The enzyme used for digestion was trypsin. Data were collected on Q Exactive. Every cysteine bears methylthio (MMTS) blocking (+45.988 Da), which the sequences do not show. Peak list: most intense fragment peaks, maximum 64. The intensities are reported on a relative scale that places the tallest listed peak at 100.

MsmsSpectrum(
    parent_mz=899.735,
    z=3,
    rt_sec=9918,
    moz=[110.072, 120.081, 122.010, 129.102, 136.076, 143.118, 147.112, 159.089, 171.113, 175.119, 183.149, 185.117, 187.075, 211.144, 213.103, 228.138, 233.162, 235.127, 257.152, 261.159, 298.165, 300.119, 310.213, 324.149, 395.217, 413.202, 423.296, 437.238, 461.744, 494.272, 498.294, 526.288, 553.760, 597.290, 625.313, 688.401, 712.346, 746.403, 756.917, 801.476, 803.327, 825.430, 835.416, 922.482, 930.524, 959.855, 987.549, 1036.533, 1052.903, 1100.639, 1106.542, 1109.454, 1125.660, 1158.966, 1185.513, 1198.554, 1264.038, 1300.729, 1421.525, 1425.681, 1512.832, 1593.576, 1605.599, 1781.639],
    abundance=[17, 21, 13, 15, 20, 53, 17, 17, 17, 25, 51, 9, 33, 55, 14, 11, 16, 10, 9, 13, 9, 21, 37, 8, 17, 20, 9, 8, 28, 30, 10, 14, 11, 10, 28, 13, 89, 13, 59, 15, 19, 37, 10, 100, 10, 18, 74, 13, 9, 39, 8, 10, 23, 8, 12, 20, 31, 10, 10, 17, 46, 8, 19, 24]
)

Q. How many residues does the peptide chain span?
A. 24 residues.

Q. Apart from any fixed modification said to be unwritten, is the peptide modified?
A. No, none to report.

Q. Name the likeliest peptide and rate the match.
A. AVPLVIWHGMGDSCCNPLSMGYVR
ID confidence: 99%

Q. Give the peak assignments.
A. 110.072 immonium H, 136.076 immonium Y, 143.118 a2+, 171.113 b2+, 175.119 y1+, 183.149 int PL-CO, 211.144 int PL, 310.213 int VPL, 423.296 int PLVI, 461.744 y8++, 494.272 y4+, 625.313 y5+, 712.346 y6+, 825.430 y7+, 922.482 y8+, 959.855 y17++, 1036.533 y9+, 1052.903 y18++, 1109.454 y19++, 1158.966 y20++, 1185.513 y10+, 1264.038 y22++, 1421.525 y12+, 1593.576 y14+, 1781.639 y16+

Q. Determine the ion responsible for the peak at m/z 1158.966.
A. That's y20++ at m/z 1158.966, in other words the last 20 residues (VIWHGMGDSCCNPLSMGYVR), charge 2+.

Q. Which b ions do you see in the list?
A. b2.